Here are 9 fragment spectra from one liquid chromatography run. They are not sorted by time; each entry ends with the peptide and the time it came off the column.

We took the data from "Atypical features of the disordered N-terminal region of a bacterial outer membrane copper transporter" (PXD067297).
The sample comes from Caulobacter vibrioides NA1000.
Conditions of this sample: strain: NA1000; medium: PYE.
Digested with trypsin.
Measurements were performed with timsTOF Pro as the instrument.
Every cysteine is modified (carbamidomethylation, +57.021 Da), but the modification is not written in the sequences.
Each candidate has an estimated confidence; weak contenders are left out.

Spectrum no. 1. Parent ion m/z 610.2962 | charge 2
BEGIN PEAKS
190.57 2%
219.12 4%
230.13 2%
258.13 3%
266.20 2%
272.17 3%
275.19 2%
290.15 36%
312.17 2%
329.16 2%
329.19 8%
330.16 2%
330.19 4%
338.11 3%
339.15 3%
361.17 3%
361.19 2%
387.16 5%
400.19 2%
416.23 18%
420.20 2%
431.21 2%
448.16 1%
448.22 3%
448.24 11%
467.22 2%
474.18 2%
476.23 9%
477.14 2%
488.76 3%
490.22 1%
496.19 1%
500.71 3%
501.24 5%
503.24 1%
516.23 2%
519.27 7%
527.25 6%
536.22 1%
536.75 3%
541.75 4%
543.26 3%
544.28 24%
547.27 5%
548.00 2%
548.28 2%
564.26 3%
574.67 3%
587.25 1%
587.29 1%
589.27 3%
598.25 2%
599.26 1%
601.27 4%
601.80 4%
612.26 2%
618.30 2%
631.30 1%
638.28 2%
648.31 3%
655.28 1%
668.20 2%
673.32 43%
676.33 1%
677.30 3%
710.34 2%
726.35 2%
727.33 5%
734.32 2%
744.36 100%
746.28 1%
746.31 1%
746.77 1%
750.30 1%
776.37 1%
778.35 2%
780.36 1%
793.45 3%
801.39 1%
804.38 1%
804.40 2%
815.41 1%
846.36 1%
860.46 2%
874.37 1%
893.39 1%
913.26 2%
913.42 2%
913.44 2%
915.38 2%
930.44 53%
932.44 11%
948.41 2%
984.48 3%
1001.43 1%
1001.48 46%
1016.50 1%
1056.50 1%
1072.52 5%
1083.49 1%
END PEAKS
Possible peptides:
- FAAWAEQSGPR: 0.99
Peak assignments: 272.17 [y2]; 329.19 [y3]; 416.23 [y4]; 544.28 [y5]; 673.32 [y6]; 744.36 [y7]; 930.44 [y8]; 1001.48 [y9]; 501.24 [y9^2+]; 1072.52 [y10]; 536.75 [y10^2+]; 219.12 [b2]; 290.15 [b3]; 476.23 [b4]; 547.27 [b5]; 804.38 [b7]; 948.41 [b9]; 312.17 [y3-NH3]; 527.25 [y5-NH3]; 726.35 [y7-H2O]; 727.33 [y7-NH3]; 913.42 [y8-NH3]; 874.37 [b8-NH3]; 448.24 [a4]; 776.37 [a7]; 258.13 [AW internal]; 329.16 [AAW internal]; 387.16 [WAE internal]; 400.19 [AAWA internal]
Recorded at 24.5 min

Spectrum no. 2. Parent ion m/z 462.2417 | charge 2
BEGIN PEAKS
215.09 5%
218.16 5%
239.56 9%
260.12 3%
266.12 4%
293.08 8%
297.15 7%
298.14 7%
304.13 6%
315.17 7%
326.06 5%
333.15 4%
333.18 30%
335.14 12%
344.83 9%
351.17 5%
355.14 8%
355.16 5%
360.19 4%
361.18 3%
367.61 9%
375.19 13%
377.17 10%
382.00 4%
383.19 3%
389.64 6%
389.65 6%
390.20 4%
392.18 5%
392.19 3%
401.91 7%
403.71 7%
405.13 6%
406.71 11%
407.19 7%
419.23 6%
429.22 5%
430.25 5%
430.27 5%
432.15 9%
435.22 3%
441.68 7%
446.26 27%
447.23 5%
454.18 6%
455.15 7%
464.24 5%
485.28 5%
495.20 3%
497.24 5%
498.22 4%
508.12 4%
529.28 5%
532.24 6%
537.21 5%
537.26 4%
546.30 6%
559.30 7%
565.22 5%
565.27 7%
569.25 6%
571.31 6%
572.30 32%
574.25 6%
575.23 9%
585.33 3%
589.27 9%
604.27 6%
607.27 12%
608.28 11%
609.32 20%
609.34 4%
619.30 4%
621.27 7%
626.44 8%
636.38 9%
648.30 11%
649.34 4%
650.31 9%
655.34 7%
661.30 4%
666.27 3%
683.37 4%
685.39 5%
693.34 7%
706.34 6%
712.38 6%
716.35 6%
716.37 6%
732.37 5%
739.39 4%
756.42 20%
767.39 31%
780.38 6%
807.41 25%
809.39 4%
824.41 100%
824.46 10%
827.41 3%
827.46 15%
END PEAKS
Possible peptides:
- VGGTYLDAK: 0.99
Peak assignments: 333.18 [y3]; 446.26 [y4]; 609.32 [y5]; 767.39 [y7]; 824.41 [y8]; 315.17 [b4]; 706.34 [b7]; 693.34 [y6-NH3]; 375.19 [y7-H2O^2+]; 403.71 [y8-H2O^2+]; 297.15 [b4-H2O]; 435.22 [GTYL internal]
Recorded at 15.9 min

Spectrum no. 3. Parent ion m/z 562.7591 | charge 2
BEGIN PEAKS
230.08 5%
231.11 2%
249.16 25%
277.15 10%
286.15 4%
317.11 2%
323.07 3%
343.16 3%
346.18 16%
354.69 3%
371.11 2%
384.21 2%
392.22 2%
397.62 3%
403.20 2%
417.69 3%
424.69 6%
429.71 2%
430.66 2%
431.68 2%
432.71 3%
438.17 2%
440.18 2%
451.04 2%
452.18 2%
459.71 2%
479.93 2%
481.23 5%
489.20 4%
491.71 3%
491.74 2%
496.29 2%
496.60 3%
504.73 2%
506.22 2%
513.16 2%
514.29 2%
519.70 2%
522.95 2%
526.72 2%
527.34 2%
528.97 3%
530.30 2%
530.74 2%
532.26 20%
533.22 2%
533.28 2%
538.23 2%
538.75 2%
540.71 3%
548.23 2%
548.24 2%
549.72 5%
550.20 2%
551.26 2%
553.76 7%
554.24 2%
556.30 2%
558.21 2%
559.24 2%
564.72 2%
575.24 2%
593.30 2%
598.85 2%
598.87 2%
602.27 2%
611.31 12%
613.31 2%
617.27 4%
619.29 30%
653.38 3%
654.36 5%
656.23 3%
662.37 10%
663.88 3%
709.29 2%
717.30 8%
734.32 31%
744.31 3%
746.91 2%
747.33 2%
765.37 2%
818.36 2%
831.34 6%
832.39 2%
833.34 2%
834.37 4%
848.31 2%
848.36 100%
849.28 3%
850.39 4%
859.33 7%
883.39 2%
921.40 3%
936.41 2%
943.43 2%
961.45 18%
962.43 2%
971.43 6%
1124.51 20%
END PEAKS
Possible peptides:
- YLNDSWGGGR: 0.99
Peak assignments: 346.18 [y4]; 532.26 [y5]; 619.29 [y6]; 734.32 [y7]; 848.36 [y8]; 424.69 [y8^2+]; 961.45 [y9]; 481.23 [y9^2+]; 277.15 [b2]; 506.22 [b4]; 602.27 [y6-NH3]; 717.30 [y7-NH3]; 831.34 [y8-NH3]; 943.43 [y9-H2O]; 489.20 [b4-NH3]; 575.24 [b5-H2O]; 249.16 [a2]; 553.76 [prec-H2O^2+]; 554.24 [prec-NH3^2+]; 1124.51 [prec]; 230.08 [ND internal]
Recorded at 21.9 min

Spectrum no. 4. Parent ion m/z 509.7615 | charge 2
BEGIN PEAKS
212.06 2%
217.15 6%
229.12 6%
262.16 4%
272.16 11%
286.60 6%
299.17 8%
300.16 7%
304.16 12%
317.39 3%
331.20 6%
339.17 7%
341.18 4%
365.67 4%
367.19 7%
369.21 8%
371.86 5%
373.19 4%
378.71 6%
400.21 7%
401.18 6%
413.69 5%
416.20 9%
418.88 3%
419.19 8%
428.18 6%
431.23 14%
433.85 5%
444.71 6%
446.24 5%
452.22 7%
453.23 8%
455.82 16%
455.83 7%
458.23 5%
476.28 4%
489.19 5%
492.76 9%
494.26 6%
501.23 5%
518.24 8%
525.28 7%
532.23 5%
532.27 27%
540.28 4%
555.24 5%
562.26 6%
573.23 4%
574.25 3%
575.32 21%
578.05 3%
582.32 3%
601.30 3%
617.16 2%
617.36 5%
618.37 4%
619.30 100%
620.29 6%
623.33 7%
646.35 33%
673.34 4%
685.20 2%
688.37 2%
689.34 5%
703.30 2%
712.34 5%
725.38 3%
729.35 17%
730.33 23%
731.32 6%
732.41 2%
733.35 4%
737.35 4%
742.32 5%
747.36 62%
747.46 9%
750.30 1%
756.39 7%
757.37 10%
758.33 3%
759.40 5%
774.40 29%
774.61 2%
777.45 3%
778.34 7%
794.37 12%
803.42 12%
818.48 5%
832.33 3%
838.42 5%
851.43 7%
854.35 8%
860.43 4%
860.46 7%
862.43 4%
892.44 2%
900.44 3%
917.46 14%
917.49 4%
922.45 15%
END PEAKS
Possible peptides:
- TGLQSLDER: 0.99
Peak assignments: 304.16 [y2]; 419.19 [y3]; 532.27 [y4]; 619.30 [y5]; 747.36 [y6]; 860.43 [y7]; 917.46 [y8]; 272.16 [b3]; 400.21 [b4]; 401.18 [y3-H2O]; 601.30 [y5-H2O]; 729.35 [y6-H2O]; 730.33 [y6-NH3]; 365.67 [y6-NH3^2+]; 900.44 [y8-NH3]; 582.32 [b6-H2O]
Recorded at 19.5 min

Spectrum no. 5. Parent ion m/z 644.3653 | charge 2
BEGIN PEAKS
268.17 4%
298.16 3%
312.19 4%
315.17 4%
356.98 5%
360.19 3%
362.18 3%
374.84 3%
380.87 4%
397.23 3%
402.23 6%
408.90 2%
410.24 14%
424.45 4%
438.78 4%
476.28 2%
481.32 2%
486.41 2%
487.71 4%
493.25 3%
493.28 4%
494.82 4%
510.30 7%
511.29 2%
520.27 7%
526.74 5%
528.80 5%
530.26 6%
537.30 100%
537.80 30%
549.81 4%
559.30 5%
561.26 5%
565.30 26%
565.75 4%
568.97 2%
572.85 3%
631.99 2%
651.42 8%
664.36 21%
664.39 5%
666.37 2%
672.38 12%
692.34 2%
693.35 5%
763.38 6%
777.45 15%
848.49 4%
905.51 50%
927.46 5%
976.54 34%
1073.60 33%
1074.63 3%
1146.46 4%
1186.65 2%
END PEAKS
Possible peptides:
- TLPAGAIVYPTGK: 0.99
Peak assignments: 402.23 [y4]; 565.30 [y5]; 664.36 [y6]; 777.45 [y7]; 848.49 [y8]; 905.51 [y9]; 976.54 [y10]; 1073.60 [y11]; 537.30 [y11^2+]; 312.19 [b3]; 511.29 [b6]; 493.28 [b6-H2O]; 360.19 [VYP internal]; 410.24 [PAGAI internal]
Recorded at 31.0 min

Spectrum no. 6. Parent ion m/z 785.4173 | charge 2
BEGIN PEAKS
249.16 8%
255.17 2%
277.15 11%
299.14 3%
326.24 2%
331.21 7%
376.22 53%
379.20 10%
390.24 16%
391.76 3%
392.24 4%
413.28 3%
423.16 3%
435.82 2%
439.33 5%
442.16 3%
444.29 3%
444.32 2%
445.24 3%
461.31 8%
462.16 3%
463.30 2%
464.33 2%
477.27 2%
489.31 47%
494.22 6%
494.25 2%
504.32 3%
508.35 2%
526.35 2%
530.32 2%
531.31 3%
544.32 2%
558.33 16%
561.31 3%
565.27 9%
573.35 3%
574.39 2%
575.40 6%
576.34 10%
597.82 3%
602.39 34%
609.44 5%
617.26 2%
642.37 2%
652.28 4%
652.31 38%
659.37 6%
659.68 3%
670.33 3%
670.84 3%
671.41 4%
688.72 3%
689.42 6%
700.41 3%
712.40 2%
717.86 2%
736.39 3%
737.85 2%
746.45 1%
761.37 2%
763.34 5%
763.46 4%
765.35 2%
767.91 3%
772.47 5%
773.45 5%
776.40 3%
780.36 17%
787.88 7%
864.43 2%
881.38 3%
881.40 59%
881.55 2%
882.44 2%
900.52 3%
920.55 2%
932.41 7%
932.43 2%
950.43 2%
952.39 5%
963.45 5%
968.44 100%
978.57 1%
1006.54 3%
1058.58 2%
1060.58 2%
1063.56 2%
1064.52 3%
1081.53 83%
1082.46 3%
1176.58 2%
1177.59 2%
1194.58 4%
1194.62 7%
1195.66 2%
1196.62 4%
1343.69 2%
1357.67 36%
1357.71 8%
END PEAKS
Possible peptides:
- VIYILSTQSADGFR: 0.99
Peak assignments: 379.20 [y3]; 565.27 [y5]; 652.31 [y6]; 780.36 [y7]; 881.40 [y8]; 968.44 [y9]; 1081.53 [y10]; 1194.62 [y11]; 597.82 [y11^2+]; 1357.67 [y12]; 376.22 [b3]; 489.31 [b4]; 602.39 [b5]; 689.42 [b6]; 763.34 [y7-NH3]; 950.43 [y9-H2O]; 1064.52 [y10-NH3]; 1176.58 [y11-H2O]; 1177.59 [y11-NH3]; 670.33 [y12-H2O^2+]; 670.84 [y12-NH3^2+]; 671.41 [b6-H2O]; 772.47 [b7-H2O]; 900.52 [b8-H2O]; 1058.58 [b10-H2O]; 461.31 [a4]; 574.39 [a5]; 776.40 [prec-H2O^2+]; 249.16 [IY-CO internal]; 277.15 [IY internal]; 390.24 [IYI internal]; 477.27 [YILS internal]
Recorded at 39.5 min

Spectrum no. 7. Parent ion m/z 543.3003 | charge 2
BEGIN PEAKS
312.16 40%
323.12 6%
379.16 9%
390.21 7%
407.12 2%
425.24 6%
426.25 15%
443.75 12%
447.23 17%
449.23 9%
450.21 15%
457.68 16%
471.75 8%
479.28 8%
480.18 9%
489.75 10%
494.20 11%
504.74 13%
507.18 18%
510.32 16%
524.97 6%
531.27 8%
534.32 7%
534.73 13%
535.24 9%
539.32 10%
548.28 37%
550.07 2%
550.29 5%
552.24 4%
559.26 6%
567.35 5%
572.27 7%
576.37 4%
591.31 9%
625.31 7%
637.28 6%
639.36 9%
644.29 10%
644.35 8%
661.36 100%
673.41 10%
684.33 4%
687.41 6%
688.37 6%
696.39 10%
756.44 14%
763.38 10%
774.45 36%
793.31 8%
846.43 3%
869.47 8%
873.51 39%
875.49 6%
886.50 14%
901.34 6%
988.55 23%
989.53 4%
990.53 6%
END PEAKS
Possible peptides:
- PDVILTGASGR: 0.99
Peak assignments: 390.21 [y4]; 447.23 [y5]; 548.28 [y6]; 661.36 [y7]; 774.45 [y8]; 873.51 [y9]; 988.55 [y10]; 312.16 [b3]; 425.24 [b4]; 639.36 [b6]; 696.39 [b7]; 756.44 [y8-H2O]
Recorded at 23.4 min

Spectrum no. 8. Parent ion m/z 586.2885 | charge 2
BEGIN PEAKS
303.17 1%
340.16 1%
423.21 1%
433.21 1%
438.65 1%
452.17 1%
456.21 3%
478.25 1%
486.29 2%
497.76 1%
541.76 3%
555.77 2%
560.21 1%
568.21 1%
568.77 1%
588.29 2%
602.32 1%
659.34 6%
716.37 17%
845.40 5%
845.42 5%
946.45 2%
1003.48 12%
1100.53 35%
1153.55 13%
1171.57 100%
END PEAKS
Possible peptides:
- APGTEGGGELQR: 0.99
Peak assignments: 303.17 [y2]; 602.32 [y5]; 659.34 [y6]; 716.37 [y7]; 845.42 [y8]; 423.21 [y8^2+]; 946.45 [y9]; 1003.48 [y10]; 1100.53 [y11]; 456.21 [b5]; 541.76 [y11-H2O^2+]; 1171.57 [prec]
Recorded at 11.7 min

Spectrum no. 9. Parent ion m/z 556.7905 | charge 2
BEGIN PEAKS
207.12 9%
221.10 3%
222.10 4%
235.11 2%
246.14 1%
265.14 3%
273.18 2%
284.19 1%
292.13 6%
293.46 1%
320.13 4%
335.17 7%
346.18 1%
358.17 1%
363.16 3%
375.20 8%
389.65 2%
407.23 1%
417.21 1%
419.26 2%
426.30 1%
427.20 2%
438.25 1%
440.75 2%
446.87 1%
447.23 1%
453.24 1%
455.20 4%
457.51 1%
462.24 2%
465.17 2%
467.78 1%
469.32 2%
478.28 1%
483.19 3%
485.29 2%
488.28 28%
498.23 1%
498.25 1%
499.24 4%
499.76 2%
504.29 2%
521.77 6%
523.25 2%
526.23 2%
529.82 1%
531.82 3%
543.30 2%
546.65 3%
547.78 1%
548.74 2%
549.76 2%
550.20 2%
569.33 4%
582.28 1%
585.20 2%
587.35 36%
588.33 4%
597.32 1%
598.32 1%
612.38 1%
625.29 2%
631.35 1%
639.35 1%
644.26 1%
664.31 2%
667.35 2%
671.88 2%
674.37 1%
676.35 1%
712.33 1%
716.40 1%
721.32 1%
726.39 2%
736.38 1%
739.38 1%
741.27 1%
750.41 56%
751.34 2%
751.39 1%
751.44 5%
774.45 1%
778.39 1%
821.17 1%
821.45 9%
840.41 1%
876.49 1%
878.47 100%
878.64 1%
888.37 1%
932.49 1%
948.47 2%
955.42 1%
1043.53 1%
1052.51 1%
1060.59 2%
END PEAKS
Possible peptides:
- AYGAYVLAER: 0.99
Peak assignments: 375.20 [y3]; 488.28 [y4]; 587.35 [y5]; 750.41 [y6]; 821.45 [y7]; 878.47 [y8]; 235.11 [b2]; 292.13 [b3]; 363.16 [b4]; 526.23 [b5]; 625.29 [b6]; 358.17 [y3-NH3]; 207.12 [a2]; 335.17 [a4]; 547.78 [prec-H2O^2+]
Recorded at 26.8 min